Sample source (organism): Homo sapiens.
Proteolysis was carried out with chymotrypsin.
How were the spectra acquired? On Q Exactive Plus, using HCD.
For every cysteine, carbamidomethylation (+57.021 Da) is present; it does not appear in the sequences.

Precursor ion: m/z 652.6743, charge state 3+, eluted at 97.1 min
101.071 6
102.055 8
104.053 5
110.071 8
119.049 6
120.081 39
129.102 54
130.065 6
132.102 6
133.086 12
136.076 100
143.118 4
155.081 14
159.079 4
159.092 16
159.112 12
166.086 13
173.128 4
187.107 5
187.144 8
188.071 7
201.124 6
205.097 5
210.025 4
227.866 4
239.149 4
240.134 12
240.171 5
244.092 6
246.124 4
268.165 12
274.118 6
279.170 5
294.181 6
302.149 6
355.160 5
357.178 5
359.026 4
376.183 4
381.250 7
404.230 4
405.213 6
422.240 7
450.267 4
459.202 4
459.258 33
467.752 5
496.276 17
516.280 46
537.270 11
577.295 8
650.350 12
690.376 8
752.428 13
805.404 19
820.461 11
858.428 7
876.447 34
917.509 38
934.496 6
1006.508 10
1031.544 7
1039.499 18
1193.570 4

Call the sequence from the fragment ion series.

With a charge of 3+, the precursor at m/z 652.6743 amounts to 1955.001 Da as a neutral molecule.

Here is the y series, read from the C-terminus and starting from water plus a proton (19.018):
y1 166.086: +147.068 = F
y2 294.181: +128.095 = K
y3 422.240: +128.059 = Q
y4 537.270: +115.030 = D
y5 650.350: +113.080 = L/I
y7 820.461: +170.111 = a gap that could be A + V, or G + L/I
y8 917.509: +97.048 = P
Subtract the last y ion from the whole peptide (MH+): 1038.50 = residues not identified by this step

Here is the b series, read from the N-terminus and starting from a proton (1.007):
b 577.295: +576.288 = residues not identified by this step
b 690.376: +113.081 = L/I
b 805.404: +115.028 = D
b 876.447: +71.043 = A
b 1039.499: +163.052 = Y
b 1193.570: +154.071 = a gap that could be G + P

The complement of y 820.461 lies 57.02 from b 1193.570: G
The complement of y 650.350 lies 113.10 from b 1193.570: L/I

These steps get as far as (576.288 Da)LDAYPGLLDQKF, leaving the gaps open. L = Leu or Ile.

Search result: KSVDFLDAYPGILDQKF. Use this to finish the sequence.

576.288 Da is KSVDF, whose residues add up to 576.291.
The peptide's calculated mass is 1955.004 Da.

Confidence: high, 99%
What each peak is:
- imm Y, 136.08
- imm F, 120.08
- y8, 917.51
- b8, 876.45
- y8^2, 459.26
- b7, 805.40
- b9, 1039.50
- internal-PGILD, 496.28
- internal-PG, 155.08
- y1, 166.09
- internal-SV-CO, 159.11
- internal-PGI, 268.17
- y5, 650.35
- y4, 537.27
- y7, 820.46
- b5, 577.30
- b6, 690.38
- y3, 422.24
- b8-H2O, 858.43
- internal-PGIL, 381.25
- y3-NH3, 405.21
- y2, 294.18
- internal-DQ, 244.09
- imm Q, 101.07
- internal-SV, 187.11
- internal-LDQ, 357.18
- b11, 1193.57
- y3-H2O, 404.23